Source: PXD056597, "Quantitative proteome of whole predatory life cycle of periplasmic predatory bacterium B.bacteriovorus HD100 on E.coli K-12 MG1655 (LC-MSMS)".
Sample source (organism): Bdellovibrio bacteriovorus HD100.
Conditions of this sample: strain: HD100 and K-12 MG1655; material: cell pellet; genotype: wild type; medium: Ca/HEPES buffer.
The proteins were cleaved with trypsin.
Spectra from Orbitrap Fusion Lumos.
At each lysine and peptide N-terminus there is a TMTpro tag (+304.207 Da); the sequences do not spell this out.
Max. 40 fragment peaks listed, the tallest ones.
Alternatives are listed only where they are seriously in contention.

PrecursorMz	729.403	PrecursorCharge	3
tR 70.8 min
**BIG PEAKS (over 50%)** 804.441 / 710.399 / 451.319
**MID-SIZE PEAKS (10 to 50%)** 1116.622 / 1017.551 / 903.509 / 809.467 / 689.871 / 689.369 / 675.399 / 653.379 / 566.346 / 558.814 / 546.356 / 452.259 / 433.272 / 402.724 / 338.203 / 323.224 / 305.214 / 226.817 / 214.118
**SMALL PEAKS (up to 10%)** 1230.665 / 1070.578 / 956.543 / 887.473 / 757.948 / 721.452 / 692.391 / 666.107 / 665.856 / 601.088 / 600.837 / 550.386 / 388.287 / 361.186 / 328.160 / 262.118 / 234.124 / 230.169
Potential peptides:
1. QIEEVNVNFVGSDK, near certain, 99%
Chemical formula: C84[13C]14H158N20[15N]4O31 | Calculated monoisotopic mass: 2185.1876 Da | Share of listed intensity explained: 72% | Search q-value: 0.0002 | Protein match: NolG efflux transporter (B9G79_10045, A0A1Z3N8S7) | Residues: 238-251 | Taxon: Bdellovibrio bacteriovorus | Order taken from the database: none
Ions assigned: 214.12 = int VN, 234.12 = int NF-CO, 262.12 = int NF, 305.21 = cleaved tag, 328.16 = int NVN, 361.19 = int VNF, 433.27 = b1, 451.32 = y1, 546.36 = b2, 566.35 = y2, 653.38 = y3, 675.40 = b3, 692.39 = y4-H2O, 710.40 = y4, 804.44 = b4, 809.47 = y5, 903.51 = b5, 956.54 = y6, 1017.55 = b6, 1070.58 = y7, 1116.62 = b7, 1230.67 = b8